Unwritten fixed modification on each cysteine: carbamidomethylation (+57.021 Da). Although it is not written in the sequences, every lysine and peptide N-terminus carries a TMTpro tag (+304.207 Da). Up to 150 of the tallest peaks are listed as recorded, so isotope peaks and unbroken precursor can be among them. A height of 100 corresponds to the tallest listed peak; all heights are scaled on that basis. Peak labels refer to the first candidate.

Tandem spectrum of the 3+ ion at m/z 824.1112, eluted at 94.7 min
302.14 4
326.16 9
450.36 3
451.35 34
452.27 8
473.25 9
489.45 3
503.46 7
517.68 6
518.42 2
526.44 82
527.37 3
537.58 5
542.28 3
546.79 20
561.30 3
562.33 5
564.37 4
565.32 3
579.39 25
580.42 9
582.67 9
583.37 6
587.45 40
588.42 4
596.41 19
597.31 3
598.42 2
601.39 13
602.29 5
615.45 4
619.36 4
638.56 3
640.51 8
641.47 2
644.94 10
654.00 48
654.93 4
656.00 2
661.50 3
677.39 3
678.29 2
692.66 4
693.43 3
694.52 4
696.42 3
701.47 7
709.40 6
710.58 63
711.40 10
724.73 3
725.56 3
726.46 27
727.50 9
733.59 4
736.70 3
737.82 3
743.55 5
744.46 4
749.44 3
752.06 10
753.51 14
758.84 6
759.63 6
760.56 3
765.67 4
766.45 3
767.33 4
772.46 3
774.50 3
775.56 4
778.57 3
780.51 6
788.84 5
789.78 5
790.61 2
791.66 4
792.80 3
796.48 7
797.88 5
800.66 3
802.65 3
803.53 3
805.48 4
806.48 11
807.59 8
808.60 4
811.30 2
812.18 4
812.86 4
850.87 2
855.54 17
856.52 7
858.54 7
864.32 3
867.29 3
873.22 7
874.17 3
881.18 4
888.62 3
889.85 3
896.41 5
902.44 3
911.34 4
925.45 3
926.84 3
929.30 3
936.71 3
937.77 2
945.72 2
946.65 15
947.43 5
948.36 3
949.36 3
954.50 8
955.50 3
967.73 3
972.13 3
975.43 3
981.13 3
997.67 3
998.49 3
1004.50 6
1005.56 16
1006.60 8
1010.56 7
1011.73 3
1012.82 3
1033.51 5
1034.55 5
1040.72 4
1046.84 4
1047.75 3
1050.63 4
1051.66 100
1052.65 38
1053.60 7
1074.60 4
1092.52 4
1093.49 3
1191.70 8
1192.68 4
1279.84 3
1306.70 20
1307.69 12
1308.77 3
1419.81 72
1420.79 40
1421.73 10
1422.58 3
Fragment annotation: 451.35 y1, 526.44 y6^2, 546.79 b6^2, 579.39 y2, 580.42 y2 isotope, 587.45 a2 or b7-18^2, 596.41 b7^2, 615.45 b2, 644.94 b8-18^2, 654.00 b8^2, 710.58 b9^2, 726.46 y3, 727.50 y3 isotope, 743.55 b3, 855.54 y4, 856.52 y4 isotope, 858.54 b4, 946.65 b13^2, 1005.56 b5, 1006.60 b5 isotope, 1051.66 y6, 1052.65 y6 isotope, 1074.60 b6-18, 1092.52 b6, 1093.49 b6 isotope, 1191.70 b7, 1192.68 b7 isotope, 1279.84 y8, 1306.70 b8, 1307.69 b8 isotope, 1419.81 b9, 1420.79 b9 isotope
Likeliest peptide: FYQDFSVDIPVEFQK [confident]
Modifications: only the fixed ones
Elemental formula: C105[13C]14H174N20[15N]4O32
Precursor error: +1.6 ppm
Backbone bonds with an ion: 12 of 14
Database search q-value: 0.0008
Neutral mass: 2469.312 Da
Specificity: one end was not made by the enzyme
Order taken from the database: F1-Y2, P10-V11

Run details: Source species: Homo sapiens. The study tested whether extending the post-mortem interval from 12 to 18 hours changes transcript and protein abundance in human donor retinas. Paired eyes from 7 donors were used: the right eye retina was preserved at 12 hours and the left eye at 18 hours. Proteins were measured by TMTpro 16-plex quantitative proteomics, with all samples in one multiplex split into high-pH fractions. Sample conditions: material: retina (macular punch inferior to fovea); mixed in multiplex: post-mortem interval 12 h and 18 h, 7 donors; fraction: high pH fraction 30% acetonitrile. Proteins were cut into peptides with trypsin. The measurements used Orbitrap Eclipse as the mass spectrometer and CID for fragmentation. The fragment scans are low resolution (about ±0.5 m/z).